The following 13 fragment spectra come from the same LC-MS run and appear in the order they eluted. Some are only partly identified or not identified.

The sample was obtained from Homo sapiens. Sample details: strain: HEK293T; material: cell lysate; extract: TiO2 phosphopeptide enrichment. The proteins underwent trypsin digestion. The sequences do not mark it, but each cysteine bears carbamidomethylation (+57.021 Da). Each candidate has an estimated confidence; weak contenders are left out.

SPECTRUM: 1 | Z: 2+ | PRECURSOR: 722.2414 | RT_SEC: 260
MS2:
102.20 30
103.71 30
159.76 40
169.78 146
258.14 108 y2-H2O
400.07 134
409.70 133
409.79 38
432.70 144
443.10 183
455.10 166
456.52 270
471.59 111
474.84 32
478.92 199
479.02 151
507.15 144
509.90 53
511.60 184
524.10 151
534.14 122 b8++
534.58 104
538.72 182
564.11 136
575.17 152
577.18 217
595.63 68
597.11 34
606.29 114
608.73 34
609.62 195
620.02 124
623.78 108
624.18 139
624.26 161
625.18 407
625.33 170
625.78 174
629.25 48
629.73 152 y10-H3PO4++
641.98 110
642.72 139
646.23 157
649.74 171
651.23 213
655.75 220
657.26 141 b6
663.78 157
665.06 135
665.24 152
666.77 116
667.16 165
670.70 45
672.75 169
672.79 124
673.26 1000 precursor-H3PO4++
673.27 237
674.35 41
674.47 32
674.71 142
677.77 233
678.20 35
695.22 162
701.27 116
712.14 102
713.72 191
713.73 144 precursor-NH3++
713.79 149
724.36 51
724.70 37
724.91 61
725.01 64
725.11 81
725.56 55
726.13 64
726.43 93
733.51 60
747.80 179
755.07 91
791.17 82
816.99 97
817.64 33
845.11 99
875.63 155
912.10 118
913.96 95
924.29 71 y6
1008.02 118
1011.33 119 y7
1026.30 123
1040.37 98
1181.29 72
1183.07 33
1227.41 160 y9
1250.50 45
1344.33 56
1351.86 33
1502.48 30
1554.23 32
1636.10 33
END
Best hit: SEESSHY[Phospho]S[Phospho]TEK 55% or SEESSHY[Phospho]ST[Phospho]EK 30% or SEESSHYS[Phospho]T[Phospho]EK 10%
The fragments leave the site open.
Source protein: Double-stranded RNA-specific adenosine deaminase (ADAR, P55265)

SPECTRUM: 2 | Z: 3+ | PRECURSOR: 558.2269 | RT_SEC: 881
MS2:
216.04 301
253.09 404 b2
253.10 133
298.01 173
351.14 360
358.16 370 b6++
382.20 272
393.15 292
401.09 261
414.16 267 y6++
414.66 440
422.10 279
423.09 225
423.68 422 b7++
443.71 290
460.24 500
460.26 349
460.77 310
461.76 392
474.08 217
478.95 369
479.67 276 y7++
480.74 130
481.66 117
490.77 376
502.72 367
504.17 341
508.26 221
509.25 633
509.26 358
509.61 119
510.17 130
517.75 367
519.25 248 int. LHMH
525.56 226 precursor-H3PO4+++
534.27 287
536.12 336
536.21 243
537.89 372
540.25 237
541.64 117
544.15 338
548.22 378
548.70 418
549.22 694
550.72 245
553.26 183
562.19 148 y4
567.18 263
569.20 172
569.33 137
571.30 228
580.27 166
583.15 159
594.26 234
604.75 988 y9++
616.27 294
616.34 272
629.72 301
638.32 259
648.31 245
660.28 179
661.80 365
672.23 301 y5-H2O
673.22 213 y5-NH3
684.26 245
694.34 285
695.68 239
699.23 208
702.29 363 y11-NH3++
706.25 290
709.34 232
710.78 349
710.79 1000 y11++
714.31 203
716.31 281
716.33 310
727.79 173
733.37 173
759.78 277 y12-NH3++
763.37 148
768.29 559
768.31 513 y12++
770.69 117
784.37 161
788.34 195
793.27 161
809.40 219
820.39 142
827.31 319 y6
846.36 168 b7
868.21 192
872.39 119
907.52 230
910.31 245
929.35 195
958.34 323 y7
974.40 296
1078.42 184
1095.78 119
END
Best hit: HDPDLHMHQGY[Phospho]DK 99%
Calculated monoisotopic mass: 1671.6501 Da | Bond coverage: 6 of 12 | Source protein: Cell division cycle-associated protein 2 (CDCA2, Q69YH5)

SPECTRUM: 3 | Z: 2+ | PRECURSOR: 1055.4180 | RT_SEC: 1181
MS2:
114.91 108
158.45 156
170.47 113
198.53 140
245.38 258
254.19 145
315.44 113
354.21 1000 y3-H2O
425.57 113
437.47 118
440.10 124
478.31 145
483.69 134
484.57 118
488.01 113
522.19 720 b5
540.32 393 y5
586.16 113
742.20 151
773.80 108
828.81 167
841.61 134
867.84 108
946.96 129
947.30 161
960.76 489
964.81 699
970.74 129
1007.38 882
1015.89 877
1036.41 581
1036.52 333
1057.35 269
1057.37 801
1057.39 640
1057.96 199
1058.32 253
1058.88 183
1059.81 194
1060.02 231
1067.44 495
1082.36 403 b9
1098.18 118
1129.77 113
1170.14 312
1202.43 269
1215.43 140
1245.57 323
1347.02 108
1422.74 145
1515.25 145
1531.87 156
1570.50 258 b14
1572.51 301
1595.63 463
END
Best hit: [Gln->pyro-Glu]-QGSEHTY[Phospho]ESCGDGVPAPQK 55%

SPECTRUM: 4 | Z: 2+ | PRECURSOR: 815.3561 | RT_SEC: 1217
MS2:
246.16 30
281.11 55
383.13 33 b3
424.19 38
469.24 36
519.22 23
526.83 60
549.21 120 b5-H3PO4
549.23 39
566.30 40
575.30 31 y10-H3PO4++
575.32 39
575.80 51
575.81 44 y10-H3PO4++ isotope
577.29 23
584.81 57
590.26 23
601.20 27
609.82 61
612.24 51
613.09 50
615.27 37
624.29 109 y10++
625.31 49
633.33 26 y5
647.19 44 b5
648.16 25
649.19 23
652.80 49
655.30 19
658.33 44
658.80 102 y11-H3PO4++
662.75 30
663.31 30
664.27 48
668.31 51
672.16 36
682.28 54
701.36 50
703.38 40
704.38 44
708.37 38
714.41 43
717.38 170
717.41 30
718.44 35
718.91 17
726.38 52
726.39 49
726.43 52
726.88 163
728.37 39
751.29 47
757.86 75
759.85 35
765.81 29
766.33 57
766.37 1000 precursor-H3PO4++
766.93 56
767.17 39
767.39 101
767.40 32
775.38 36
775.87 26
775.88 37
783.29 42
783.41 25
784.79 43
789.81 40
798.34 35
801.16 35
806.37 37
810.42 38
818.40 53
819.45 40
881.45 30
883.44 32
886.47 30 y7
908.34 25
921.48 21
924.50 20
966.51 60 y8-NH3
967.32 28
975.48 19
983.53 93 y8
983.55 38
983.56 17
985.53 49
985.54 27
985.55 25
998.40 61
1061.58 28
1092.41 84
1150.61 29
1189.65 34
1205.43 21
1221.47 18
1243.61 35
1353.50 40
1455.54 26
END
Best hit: SKS[Phospho]PS[Phospho]PPRLTEDR 85%
Calculated monoisotopic mass: 1628.6961 Da | Bond coverage: 4 of 12 | Source protein: Apoptotic chromatin condensation inducer in the nucleus (ACIN1, Q9UKV3)

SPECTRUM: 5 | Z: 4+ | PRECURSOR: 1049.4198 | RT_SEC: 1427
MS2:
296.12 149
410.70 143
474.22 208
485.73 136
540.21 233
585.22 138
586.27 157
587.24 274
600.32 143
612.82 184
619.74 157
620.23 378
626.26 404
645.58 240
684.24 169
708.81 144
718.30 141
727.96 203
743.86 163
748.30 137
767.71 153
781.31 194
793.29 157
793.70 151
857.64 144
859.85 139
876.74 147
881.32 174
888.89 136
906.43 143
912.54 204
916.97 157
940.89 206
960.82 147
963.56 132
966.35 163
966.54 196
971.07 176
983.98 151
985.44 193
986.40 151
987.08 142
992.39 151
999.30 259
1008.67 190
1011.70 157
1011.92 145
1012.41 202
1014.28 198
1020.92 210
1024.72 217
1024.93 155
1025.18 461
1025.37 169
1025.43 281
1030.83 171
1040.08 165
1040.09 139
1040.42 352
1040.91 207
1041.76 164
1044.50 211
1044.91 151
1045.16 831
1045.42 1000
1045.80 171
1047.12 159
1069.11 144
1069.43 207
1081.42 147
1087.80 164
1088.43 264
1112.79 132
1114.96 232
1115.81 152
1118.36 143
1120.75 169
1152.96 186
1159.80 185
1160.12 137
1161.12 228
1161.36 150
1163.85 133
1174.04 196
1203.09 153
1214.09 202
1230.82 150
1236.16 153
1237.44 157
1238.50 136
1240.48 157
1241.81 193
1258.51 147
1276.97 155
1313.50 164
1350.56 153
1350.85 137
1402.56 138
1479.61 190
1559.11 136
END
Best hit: no confident match

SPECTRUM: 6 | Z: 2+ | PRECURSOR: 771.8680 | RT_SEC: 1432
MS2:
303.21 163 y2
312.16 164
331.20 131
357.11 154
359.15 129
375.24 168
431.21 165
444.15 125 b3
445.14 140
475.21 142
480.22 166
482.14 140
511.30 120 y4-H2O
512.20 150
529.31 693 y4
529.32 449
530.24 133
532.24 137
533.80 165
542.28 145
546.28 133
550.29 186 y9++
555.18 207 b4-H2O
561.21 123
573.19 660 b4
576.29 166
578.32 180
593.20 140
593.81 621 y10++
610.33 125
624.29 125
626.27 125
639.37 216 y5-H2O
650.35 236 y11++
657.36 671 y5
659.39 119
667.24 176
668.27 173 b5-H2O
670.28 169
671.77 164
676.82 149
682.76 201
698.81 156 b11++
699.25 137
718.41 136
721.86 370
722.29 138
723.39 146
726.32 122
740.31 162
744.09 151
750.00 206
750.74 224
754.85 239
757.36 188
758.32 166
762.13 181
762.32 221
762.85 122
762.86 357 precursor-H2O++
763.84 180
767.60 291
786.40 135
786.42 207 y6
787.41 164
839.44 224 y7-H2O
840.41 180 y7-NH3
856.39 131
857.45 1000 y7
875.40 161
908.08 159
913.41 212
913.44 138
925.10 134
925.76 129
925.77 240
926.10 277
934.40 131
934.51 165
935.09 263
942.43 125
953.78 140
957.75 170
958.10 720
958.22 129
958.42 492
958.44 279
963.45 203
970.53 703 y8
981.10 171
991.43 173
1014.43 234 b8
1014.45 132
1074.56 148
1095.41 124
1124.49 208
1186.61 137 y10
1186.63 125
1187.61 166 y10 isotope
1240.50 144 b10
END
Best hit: Y[Phospho]LSELAEQPERK 99%
Calculated monoisotopic mass: 1541.7127 Da | Bond coverage: 10 of 11 | Source protein: Histone acetyltransferase KAT8 (KAT8, Q9H7Z6)

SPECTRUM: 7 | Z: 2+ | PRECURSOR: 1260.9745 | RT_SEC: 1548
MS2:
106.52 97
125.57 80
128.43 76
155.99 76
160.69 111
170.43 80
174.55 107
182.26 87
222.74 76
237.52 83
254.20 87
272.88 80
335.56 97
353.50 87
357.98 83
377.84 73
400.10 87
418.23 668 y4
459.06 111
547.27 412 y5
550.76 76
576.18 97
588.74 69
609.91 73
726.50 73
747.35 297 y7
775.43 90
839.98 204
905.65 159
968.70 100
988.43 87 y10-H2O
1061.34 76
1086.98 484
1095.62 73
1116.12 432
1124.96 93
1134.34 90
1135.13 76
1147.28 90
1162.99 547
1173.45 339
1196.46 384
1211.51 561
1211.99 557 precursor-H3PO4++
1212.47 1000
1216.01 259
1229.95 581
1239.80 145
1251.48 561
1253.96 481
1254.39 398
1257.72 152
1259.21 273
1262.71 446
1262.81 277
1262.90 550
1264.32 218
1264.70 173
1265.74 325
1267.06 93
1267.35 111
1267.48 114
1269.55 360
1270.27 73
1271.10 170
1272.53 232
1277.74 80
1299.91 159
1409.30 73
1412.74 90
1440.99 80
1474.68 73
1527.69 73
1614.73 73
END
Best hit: RT[Phospho]EGY[Phospho]AAFQEDSSGDEAESPSK 20% or RTEGY[Phospho]AAFQEDS[Phospho]SGDEAESPSK 20% or RTEGY[Phospho]AAFQEDSS[Phospho]GDEAESPSK 15% or RTEGYAAFQEDS[Phospho]S[Phospho]GDEAESPSK 5%
The fragments leave the site open.

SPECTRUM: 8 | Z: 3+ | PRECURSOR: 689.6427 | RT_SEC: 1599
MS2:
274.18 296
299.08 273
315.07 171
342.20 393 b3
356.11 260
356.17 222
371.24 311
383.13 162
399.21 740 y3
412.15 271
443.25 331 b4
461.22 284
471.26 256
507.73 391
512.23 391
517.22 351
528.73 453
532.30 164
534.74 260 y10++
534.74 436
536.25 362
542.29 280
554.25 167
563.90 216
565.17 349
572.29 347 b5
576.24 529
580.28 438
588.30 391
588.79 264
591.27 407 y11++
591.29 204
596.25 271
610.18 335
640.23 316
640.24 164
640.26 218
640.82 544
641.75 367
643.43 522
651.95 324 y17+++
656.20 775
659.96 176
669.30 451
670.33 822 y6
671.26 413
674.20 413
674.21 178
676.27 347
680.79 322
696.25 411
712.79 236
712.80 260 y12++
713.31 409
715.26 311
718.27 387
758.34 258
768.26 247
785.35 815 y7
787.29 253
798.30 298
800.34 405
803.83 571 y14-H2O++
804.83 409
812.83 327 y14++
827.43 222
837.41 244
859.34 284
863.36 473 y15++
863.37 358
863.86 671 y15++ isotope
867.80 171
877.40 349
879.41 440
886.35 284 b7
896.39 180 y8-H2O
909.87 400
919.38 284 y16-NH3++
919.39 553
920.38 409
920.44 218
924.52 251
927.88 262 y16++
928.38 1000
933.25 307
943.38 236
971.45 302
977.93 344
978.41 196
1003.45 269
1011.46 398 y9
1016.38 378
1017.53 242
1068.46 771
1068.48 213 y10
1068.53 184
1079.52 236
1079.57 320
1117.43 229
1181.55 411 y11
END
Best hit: IVETEAY[Phospho]LGPEDEAAHSR 99%
Calculated monoisotopic mass: 2065.8994 Da | Bond coverage: 12 of 17 | Source protein: DNA-3-methyladenine glycosylase (MPG, P29372)

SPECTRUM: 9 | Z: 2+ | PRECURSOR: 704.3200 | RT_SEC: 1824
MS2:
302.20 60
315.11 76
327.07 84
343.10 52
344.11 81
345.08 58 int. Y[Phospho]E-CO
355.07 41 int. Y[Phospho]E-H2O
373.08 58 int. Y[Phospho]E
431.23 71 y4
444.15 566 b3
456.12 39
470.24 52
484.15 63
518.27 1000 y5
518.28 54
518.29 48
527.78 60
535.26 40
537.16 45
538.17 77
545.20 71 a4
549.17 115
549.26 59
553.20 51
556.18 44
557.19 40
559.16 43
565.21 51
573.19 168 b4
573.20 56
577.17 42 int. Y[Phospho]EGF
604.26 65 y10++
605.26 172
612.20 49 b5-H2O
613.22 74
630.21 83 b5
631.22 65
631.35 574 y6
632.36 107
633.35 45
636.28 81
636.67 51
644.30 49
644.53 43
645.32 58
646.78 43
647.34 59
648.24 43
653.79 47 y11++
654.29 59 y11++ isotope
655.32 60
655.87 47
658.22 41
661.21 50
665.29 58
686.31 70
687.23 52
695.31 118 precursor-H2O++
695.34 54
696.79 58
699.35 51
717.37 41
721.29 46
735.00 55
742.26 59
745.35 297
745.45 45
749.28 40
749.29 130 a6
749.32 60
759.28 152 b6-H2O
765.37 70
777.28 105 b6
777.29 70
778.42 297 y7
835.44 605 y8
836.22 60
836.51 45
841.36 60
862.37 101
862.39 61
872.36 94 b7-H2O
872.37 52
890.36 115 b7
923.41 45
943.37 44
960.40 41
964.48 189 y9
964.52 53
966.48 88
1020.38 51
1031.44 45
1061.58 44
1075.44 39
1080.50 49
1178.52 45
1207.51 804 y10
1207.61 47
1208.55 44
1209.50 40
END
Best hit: TVY[Phospho]EGFISAQGR 99%
Calculated monoisotopic mass: 1406.6231 Da | Bond coverage: 8 of 11 | Source protein: E3 ubiquitin-protein ligase FANCL (FANCL, Q9NW38)

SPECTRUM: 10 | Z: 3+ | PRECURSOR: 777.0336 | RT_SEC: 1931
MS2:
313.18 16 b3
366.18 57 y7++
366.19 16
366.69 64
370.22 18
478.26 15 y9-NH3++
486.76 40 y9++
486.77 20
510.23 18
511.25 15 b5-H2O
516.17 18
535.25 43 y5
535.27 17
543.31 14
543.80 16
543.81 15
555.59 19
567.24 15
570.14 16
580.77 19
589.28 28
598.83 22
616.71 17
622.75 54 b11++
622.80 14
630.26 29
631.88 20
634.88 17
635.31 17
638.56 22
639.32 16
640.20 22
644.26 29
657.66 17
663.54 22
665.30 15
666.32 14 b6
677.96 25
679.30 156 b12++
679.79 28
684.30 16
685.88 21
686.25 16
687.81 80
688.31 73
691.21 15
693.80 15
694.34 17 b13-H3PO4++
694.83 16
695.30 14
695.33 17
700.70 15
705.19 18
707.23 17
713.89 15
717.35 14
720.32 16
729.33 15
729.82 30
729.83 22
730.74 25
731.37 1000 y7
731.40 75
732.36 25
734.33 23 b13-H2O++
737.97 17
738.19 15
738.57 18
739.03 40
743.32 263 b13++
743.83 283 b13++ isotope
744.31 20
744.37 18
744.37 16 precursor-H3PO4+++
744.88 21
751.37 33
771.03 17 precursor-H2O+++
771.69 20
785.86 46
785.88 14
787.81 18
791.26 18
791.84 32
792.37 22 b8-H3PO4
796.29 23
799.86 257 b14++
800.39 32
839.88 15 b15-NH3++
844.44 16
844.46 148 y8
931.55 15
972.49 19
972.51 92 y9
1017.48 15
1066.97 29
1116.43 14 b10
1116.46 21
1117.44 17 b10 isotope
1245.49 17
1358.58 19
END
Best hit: VVNTDHGS[Phospho]PEQLQIPVTDSGR 90%
Calculated monoisotopic mass: 2328.0747 Da | Bond coverage: 8 of 20 | Source protein: Splicing regulator SDE2 (SDE2, Q6IQ49)

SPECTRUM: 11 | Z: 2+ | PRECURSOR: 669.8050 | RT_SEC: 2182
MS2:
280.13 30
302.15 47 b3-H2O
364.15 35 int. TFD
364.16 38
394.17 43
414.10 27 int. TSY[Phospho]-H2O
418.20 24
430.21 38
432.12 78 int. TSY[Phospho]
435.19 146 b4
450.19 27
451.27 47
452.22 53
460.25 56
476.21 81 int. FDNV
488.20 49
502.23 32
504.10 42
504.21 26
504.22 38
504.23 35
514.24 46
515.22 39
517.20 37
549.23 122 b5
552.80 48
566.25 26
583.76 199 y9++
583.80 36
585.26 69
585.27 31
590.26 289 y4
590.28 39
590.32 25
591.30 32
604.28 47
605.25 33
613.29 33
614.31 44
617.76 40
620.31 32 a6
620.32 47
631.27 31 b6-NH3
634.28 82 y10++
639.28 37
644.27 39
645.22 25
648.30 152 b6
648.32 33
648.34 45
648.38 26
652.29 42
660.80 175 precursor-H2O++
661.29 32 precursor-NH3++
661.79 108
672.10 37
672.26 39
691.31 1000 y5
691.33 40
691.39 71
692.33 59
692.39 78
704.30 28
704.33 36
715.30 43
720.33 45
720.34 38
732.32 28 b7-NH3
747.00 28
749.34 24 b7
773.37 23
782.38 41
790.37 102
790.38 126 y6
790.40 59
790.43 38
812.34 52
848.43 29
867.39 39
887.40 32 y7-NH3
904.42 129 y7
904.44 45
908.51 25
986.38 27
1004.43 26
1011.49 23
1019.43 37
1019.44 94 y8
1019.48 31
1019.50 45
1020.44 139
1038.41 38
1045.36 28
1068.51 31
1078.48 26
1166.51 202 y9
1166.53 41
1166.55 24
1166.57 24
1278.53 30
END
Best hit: ATFDNVTSY[Phospho]LK 99%
Calculated monoisotopic mass: 1337.5904 Da | Bond coverage: 7 of 10 | Source protein: tRNA (guanine-N(7)-)-methyltransferase non-catalytic subunit WDR4 (WDR4, P57081)

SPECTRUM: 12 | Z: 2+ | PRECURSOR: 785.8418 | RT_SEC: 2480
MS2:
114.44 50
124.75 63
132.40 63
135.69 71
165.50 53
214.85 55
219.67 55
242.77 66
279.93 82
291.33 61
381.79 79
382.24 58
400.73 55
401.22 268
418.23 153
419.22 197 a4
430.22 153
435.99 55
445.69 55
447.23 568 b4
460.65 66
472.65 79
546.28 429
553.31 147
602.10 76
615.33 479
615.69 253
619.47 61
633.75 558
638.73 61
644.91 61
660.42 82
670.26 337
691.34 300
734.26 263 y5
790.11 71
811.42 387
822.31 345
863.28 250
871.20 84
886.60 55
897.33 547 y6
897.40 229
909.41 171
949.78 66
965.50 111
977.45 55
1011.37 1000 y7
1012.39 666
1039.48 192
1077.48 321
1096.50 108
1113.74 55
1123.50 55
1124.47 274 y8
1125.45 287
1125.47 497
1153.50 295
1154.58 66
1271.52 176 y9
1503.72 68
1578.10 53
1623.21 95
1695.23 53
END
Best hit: EIGFINYY[Phospho]GMQR 90%
Calculated monoisotopic mass: 1569.6687 Da | Bond coverage: 5 of 11 | Source protein: Pseudouridylate synthase 7 homolog (PUS7, Q96PZ0)

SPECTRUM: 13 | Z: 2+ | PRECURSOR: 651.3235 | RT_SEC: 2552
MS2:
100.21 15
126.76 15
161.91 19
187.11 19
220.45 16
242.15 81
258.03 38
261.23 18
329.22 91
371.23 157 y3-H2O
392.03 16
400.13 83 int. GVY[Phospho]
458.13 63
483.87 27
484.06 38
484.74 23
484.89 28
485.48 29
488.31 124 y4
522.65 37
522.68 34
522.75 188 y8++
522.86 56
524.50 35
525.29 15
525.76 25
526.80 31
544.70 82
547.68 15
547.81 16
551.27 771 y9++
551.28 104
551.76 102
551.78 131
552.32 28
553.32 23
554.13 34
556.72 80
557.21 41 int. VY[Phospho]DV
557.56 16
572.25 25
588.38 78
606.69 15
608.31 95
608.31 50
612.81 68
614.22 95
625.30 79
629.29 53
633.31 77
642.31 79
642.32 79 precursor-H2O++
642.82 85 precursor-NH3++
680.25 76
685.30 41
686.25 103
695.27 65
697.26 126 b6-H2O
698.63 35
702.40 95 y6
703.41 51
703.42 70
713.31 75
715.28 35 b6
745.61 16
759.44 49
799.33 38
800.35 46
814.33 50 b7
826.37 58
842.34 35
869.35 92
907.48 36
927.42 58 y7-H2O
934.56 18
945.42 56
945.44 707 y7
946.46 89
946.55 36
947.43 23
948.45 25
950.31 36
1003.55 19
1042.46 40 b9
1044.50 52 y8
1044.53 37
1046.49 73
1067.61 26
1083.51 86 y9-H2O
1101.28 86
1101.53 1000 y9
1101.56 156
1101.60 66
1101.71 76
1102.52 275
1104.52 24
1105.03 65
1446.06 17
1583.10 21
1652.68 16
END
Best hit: SIGVY[Phospho]DVVELK 99%
Calculated monoisotopic mass: 1300.6316 Da | Bond coverage: 7 of 10 | Source protein: Cleavage and polyadenylation specificity factor subunit 7 (CPSF7, Q8N684)